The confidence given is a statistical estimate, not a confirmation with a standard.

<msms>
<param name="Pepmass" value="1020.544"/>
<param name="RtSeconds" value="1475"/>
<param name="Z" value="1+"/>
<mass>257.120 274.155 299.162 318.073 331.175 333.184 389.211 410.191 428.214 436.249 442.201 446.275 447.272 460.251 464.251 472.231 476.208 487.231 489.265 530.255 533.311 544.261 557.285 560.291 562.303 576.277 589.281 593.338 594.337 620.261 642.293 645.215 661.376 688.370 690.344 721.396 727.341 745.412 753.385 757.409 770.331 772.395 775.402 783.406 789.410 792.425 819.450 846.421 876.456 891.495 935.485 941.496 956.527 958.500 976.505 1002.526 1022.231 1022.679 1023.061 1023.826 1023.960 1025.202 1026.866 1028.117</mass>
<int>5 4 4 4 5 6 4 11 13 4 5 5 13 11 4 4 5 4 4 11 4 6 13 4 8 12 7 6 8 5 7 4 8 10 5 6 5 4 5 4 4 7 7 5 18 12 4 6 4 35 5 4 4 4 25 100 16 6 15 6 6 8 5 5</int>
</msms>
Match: EVAQFLTGR
Estimated probability: 0.99
PTMs: none
Molecular formula: C45H73N13O14
Share of listed intensity explained: 48%
Organism: Homo sapiens
Fragment annotation: [(333.184, "y3"), (446.275, "y4"), (593.338, "y5"), (721.396, "y6"), (792.425, "y7"), (891.495, "y8"), (428.214, "b4"), (688.370, "b6"), (789.410, "b7"), (846.421, "b8"), (775.402, "y7-NH3"), (410.191, "b4-H2O"), (557.285, "b5-H2O"), (772.395, "b7-NH3"), (1002.526, "precursor-H2O"), (389.211, "int QFL"), (460.251, "int AQFL")]

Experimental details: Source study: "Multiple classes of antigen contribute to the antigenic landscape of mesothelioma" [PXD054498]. The material is from Homo sapiens. The sample: material: pleural effusion cells; clinical group: epithelioid malignant pleural mesothelioma; extract: HLA class I peptides (W6/32 immunoprecipitation). The experiment did not involve protease digestion of the sample. Acquisition instrument: Bruker Daltonics timsTOF series.